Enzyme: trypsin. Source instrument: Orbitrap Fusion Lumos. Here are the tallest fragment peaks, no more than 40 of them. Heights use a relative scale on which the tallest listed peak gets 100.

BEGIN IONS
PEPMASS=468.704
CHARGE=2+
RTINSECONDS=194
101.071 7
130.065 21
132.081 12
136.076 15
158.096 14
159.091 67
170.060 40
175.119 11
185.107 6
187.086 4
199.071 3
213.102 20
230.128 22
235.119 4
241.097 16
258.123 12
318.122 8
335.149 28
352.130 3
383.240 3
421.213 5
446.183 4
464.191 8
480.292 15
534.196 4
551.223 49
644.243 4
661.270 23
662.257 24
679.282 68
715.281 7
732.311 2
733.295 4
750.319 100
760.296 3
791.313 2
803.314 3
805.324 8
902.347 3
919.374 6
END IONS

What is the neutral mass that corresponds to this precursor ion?
Result 935.393 Da; calc: (m/z − 1.00728) × 2.

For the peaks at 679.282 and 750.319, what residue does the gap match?
The spacing of 71.037 matches alanine (A), whose residue mass is 71.037.

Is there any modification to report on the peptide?
Yes, record carbamidomethylation on C6.

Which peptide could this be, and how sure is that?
{"WAQSEC(+57.02)R": "99%"}

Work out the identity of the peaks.
175.119 (y1), 335.149 (y2), 464.191 (y3), 551.223 (y4), 679.282 (y5), 750.319 (y6), 258.123 (b2), 318.122 (y2-NH3), 446.183 (y3-H2O), 534.196 (y4-NH3), 661.270 (y5-H2O), 662.257 (y5-NH3), 732.311 (y6-H2O), 733.295 (y6-NH3), 230.128 (a2), 101.071 (imm Q), 159.091 (imm W)

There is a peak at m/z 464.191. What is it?
The peak at m/z 464.191 comes from y3, that is, the last 3 residues (ECR), charge 1+.

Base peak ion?
Identity of m/z 750.319: y6 - the last 6 residues (AQSECR), charge 1+.

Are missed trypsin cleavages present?
No missed cleavages.